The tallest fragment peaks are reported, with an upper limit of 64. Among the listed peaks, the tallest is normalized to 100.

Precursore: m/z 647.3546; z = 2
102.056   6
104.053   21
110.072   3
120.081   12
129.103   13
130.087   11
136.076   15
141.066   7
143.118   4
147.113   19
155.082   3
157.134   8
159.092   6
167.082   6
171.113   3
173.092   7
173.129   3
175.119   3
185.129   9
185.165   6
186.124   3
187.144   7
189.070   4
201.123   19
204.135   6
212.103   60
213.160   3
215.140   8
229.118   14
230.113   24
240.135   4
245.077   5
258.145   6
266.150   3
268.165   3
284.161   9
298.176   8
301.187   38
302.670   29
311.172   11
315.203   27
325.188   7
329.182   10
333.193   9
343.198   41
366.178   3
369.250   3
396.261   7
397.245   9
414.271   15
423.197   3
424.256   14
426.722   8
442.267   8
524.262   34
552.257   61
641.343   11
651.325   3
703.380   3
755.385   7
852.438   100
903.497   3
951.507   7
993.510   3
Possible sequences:
  GTALVPGGPGWPGK | very strong, 99%
Modifications: none
Error: +5.3 ppm
Share of listed intensity explained: 67%
Bond coverage: 8 of 13
Order not fixed by the main ion series: G1-A3, P9-W11
Identified fragments:
102.056   6 (unassigned)
104.053   21 (unassigned)
110.072   3 (unassigned)
120.081   12 (unassigned)
129.103   13 (y1-H2O)
130.087   11 (y1-NH3)
136.076   15 (unassigned)
141.066   7 (b2-H2O)
143.118   4 (unassigned)
147.113   19 (y1)
155.082   3 (internal PG)
157.134   8 (internal AL-CO)
159.092   6 (Imm-W)
167.082   6 (unassigned)
171.113   3 (unassigned)
173.092   7 (internal TA)
173.129   3 (unassigned)
175.119   3 (unassigned)
185.129   9 (internal AL)
185.165   6 (internal LV-CO)
186.124   3 (y2-H2O)
187.144   7 (unassigned)
189.070   4 (unassigned)
201.123   19 (unassigned)
204.135   6 (y2)
212.103   60 (b3-H2O)
213.160   3 (internal LV)
215.140   8 (unassigned)
229.118   14 (unassigned)
230.113   24 (b3)
240.135   4 (unassigned)
245.077   5 (unassigned)
258.145   6 (unassigned)
266.150   3 (unassigned)
268.165   3 (unassigned)
284.161   9 (y3-NH3)
298.176   8 (unassigned)
301.187   38 (y3)
302.670   29 (unassigned)
311.172   11 (internal VPGG)
315.203   27 (a4)
325.188   7 (b4-H2O)
329.182   10 (unassigned)
333.193   9 (unassigned)
343.198   41 (b4)
366.178   3 (internal PGGPG)
369.250   3 (unassigned)
396.261   7 (unassigned)
397.245   9 (unassigned)
414.271   15 (a5)
423.197   3 (unassigned)
424.256   14 (b5-H2O)
426.722   8 (y9++)
442.267   8 (b5)
524.262   34 (unassigned)
552.257   61 (internal PGGPGW)
641.343   11 (y6)
651.325   3 (unassigned)
703.380   3 (unassigned)
755.385   7 (y8)
852.438   100 (y9)
903.497   3 (unassigned)
951.507   7 (y10)
993.510   3 (b11)

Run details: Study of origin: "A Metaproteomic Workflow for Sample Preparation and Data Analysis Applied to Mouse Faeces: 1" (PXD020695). Faecal microbial cells extracted in phosphate/Tween buffer, SDS lysis with bead beating, acetone/methanol precipitation, LysC/trypsin digestion, C18 StageTips; EASY-nLC 1200 with 20 cm C18 column, 113 min gradient, Q Exactive HF top-12 DDA with HCD. Sample details: organism: mouse gut metagenome; material: faeces. Proteins were cut into peptides with trypsin. The spectra come from Q Exactive HF, and fragmentation was by HCD.